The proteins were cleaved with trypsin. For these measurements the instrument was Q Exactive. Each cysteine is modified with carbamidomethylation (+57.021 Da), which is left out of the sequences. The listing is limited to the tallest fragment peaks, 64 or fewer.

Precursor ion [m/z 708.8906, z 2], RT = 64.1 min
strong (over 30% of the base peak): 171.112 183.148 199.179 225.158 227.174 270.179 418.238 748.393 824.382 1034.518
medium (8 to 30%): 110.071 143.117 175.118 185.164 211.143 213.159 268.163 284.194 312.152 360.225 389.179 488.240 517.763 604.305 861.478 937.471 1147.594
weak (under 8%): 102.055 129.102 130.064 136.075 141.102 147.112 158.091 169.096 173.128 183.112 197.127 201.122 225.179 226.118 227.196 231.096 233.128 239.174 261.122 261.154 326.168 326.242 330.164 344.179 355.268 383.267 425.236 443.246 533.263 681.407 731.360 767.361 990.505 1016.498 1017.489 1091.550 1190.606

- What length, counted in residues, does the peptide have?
  Its length is 14 residues.

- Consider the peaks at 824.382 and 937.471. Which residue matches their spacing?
  The spacing of 113.089 matches leucine or isoleucine (L/I), whose residue mass is 113.084.

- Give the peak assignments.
  y1: 175.12
y4: 418.24
y5: 533.26
y6: 604.31
y7: 767.36
y8: 824.38
y9: 937.47
y10: 1034.52
y10 2+: 517.76
y11: 1147.59
b2: 171.11
b3: 270.18
b4: 383.27
y1-NH3: 158.09
y10-H2O: 1016.50
y10-NH3: 1017.49
a2: 143.12
a4: 355.27
int(LP-CO): 183.15
int(VL-CO): 185.16
int(LP): 211.14
int(VL): 213.16
int(PIG): 268.16
int(AVL): 284.19
immonium Y: 136.08

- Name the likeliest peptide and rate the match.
  VAVLPIGYADGVSR
Estimated probability: 99%

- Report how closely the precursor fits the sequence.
  Calculation gives m/z 708.8959, hence an error of -7.5 ppm.

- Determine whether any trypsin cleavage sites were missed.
  None were missed.

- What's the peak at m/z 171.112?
  Ion: b2. m/z: 171.112. Corresponds to the first 2 residues (VA), charge 1+.